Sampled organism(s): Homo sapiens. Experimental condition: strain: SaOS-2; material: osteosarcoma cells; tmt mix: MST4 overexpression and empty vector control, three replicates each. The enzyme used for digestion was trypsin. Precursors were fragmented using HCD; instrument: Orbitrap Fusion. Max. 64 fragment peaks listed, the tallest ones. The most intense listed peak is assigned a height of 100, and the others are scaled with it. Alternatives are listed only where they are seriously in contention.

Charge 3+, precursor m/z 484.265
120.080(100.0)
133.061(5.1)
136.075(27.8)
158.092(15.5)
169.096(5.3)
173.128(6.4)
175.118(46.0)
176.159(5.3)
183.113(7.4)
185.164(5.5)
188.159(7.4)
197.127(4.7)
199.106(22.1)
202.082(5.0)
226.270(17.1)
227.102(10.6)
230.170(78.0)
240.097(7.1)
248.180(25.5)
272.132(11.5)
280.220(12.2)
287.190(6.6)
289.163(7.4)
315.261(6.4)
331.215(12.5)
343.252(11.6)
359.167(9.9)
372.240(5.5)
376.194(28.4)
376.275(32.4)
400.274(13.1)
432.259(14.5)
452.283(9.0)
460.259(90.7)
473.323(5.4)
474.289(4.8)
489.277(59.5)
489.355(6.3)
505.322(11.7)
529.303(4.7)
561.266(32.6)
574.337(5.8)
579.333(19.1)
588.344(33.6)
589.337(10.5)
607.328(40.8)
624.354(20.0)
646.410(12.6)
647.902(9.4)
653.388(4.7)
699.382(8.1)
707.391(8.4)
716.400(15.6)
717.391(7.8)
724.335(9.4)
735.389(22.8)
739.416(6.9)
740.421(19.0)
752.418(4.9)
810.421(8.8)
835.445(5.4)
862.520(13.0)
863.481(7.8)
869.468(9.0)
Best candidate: [TMT6plex]-TEFQQVLSNR
Match confidence: very strong, 99%
Modifications: a TMT 6/10/11-plex tag on the N-terminus
Elemental formula: C60[13C]4H104N17[15N]O20
Calculated monoisotopic mass: 1449.7779 Da
Matched intensity: 56%
Bond coverage: 9 of 9
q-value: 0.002
Species: Homo sapiens
Residues the ladder does not order: none
Labelled peaks:
immonium F: 120.080
b2+: 460.259
cleaved tag: 230.170
y4+: 489.277
y1+: 175.118
b3+: 607.328
y5+: 588.344
y3+: 376.194
b4+: 735.389
a3+: 579.333
y6+: 716.400
y1-NH3+: 158.092
b1+: 331.215
y2-NH3+: 272.132
y3-NH3+: 359.167
a4+: 707.391
y6-NH3+: 699.382
y2+: 289.163
int. SN: 202.082